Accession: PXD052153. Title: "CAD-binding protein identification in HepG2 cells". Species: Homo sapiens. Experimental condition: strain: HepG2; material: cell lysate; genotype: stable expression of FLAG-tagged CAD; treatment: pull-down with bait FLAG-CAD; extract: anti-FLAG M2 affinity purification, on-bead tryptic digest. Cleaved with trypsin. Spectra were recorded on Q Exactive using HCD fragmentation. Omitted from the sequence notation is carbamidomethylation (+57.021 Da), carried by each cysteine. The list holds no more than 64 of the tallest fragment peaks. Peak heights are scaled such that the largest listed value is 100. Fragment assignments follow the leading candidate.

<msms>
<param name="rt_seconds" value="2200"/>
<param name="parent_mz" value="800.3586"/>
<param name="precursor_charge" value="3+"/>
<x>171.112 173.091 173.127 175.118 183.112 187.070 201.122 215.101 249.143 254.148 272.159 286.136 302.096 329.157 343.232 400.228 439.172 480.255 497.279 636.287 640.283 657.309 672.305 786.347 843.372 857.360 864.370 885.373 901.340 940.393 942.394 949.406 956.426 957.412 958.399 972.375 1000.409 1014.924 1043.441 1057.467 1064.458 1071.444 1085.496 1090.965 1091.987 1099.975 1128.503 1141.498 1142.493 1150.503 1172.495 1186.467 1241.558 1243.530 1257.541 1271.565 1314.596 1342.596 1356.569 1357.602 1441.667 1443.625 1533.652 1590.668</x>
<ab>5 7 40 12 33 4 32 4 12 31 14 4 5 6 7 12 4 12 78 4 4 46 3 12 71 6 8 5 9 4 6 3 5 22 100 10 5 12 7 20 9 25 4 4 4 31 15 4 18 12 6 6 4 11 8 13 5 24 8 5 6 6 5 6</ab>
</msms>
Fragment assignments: none
Hits: no confident match
Observed mass: 2398.054 Da